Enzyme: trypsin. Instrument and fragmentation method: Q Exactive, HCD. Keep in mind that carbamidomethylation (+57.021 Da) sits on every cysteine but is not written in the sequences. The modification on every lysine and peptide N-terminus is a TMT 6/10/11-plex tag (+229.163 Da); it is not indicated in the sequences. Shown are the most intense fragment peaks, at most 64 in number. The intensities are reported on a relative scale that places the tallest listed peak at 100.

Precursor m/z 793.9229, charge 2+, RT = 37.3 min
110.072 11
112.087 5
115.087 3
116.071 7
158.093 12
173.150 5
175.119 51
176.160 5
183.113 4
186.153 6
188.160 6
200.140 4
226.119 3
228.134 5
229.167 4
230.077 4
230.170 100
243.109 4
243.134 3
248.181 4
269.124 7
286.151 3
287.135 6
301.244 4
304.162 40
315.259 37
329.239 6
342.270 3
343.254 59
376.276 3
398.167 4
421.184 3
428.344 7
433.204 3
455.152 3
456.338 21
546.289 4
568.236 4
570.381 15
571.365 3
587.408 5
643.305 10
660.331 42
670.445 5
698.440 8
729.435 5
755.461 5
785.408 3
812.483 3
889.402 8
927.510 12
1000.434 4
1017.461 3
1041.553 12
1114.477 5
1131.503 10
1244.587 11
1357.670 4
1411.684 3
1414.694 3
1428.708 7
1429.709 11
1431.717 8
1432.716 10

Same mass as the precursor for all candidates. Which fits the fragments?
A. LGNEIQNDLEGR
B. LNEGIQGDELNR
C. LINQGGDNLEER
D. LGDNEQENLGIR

It is C, LINQGGDNLEER. The b and y ions that match come to 3 for A, 3 for B, 17 for C and 3 for D.

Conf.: 99%
Annotation: 112.087 is imm. R-NH3 | 158.093 is y1-NH3 | 175.119 is y1 | 200.140 is internal-IN-CO | 228.134 is internal-IN | 230.077 is internal-DN | 230.170 is cleaved tag | 243.109 is internal-NQ | 243.134 is internal-LE | 286.151 is y2-H2O | 287.135 is y2-NH3 | 304.162 is y2 | 315.259 is a1 | 343.254 is b1 | 428.344 is a2 | 433.204 is y3 | 456.338 is b2 | 546.289 is y4 | 570.381 is b3 | 643.305 is y5-NH3 | 660.331 is y5 | 670.445 is a4 | 698.440 is b4 | 755.461 is b5 | 785.408 is p-NH3++ | 812.483 is b6 | 889.402 is y8 | 927.510 is b7 | 1000.434 is y9-NH3 | 1017.461 is y9 | 1041.553 is b8 | 1114.477 is y10-NH3 | 1131.503 is y10 | 1244.587 is y11